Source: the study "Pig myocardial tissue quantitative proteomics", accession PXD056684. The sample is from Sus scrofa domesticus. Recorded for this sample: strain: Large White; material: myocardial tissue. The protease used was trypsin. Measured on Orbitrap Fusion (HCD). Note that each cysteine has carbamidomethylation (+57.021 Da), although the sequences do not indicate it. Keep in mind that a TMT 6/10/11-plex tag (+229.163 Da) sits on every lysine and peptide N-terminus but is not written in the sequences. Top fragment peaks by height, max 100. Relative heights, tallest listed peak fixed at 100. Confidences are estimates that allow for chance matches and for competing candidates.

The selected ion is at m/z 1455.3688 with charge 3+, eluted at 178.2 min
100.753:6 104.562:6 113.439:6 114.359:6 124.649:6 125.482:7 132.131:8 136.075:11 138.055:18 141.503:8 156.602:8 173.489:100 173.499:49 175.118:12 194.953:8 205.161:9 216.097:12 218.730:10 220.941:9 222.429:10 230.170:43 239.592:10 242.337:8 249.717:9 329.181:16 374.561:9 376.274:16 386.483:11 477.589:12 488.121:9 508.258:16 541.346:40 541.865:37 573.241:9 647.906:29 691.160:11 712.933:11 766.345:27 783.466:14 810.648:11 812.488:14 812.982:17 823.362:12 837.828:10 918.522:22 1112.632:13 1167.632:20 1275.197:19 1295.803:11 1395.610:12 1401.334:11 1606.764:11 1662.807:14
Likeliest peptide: YDEEGGGEEDQDYDLSQLQQPDTVEPDAIKPVGIR (prob. 0.90)
Modified residues: only the fixed ones | Elemental formula: C182[13C]8H293N45[15N]2O70 | Precursor error: -4.0 ppm | Backbone bonds with an ion: 9 of 34 | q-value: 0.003 | Precursor neutral mass: 4363.085 Da | Residues the ladder does not order: Y1-D2, G6-Q20, P21-D22, T23-E25, P26-D27, A28-K30, P31-I34
Marked peaks: 230.170 whole tag; 541.346 y5; 541.865 y8^2+; 647.906 y10^2+; 766.345 b4; 918.522 y15^2+; 812.982 y13^2+ iso1; 508.258 b2; 329.181 int LSQ; 812.488 y13^2+; 175.118 y1; 823.362 b5; 136.075 imm(Y)